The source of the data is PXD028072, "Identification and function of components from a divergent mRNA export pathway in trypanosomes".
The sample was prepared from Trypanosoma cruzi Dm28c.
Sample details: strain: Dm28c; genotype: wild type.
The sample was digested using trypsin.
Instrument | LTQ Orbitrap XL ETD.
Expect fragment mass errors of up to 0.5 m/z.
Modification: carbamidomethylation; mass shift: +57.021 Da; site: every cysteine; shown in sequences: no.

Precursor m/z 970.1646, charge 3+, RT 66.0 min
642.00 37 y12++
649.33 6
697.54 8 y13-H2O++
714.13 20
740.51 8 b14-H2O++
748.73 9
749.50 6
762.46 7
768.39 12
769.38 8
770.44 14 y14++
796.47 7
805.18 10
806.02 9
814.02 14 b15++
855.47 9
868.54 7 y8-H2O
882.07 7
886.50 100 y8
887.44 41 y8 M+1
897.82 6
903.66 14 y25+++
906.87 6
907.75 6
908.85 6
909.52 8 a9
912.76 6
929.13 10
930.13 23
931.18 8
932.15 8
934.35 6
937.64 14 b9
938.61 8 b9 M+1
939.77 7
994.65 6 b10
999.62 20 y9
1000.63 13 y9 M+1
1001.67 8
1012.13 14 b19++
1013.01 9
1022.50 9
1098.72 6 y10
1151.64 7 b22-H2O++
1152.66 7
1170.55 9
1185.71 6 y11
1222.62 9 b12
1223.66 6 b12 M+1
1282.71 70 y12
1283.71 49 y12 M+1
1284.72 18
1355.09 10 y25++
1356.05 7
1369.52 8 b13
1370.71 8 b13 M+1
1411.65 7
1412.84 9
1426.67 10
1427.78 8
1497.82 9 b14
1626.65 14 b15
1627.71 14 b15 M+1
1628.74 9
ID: SLPANVHSMGDLFQEPSVLPSIDVVEK 0.90
Mods: none; Formula: C129H206N32O42S; Calculated monoisotopic mass: 2907.4688 Da; Precursor mass error: +1.1 ppm; Matched intensity: 64%; Bonds covered: 11 of 26; From protein: Aminopeptidase (TCDM_05225, V5BNS5); Residues the ladder does not order: S1-L2, P3-M9, D11-L12, P20-K27